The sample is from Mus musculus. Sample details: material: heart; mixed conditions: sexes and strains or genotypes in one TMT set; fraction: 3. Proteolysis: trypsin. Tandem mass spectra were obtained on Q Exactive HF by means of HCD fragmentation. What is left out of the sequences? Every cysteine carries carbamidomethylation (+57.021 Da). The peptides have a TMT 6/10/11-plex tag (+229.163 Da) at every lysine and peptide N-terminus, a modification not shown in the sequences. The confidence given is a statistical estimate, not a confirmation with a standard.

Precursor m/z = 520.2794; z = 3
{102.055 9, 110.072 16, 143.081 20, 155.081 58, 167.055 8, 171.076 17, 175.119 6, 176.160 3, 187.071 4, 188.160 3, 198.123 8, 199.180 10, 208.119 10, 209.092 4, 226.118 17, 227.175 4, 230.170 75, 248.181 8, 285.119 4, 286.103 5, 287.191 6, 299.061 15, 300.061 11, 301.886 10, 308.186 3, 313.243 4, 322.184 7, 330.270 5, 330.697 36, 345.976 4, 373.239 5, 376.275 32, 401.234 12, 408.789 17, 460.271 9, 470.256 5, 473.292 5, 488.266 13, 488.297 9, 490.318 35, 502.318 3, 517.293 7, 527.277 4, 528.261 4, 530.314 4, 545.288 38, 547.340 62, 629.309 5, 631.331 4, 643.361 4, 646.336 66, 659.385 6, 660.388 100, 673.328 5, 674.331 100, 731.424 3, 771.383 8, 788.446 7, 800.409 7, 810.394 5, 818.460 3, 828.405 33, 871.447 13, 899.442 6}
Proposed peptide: GNSGEPGAP(+15.99)GNK - highly likely
Modified residues: oxidation on P9 | Calculated monoisotopic mass: 1557.8153 Da | Matched intensity: 81% | Bonds covered: 11 of 11 | Protein match: Collagen alpha-1(I) chain (Col1a1, P11087) | Location: 420-431 | Protein's organism: Mus musculus | Neutral mass: 1557.816 Da | Residues whose order the peaks leave open: none
Marked peaks: b5+ = 674.331, y4+ = 660.388, whole tag = 230.170, a5+ = 646.336, y3+ = 547.340, int. PG = 155.081, b4+ = 545.288, y4++ = 330.697, y2+ = 490.318, b7+ = 828.405, y1+ = 376.275, int. P(+15.99)G-CO = 143.081, int. P(+15.99)G = 171.076, int. PGA = 226.118, a8+ = 871.447, b3+ = 488.266, b2+ = 401.234, a3+ = 460.271, Imm-E = 102.055, b6+ = 771.383, y4-NH3++ = 322.184, a4+ = 517.293, y6+ = 788.446, a7+ = 800.409, b8+ = 899.442, b1+ = 287.191, y2-NH3+ = 473.292, b3-H2O+ = 470.256, b7-H2O+ = 810.394, a2+ = 373.239, y3-NH3+ = 530.314, y4-NH3+ = 643.361, b4-H2O+ = 527.277, int. GE = 187.071, int. P(+15.99)GN = 285.119, b4-NH3+ = 528.261, y5+ = 731.424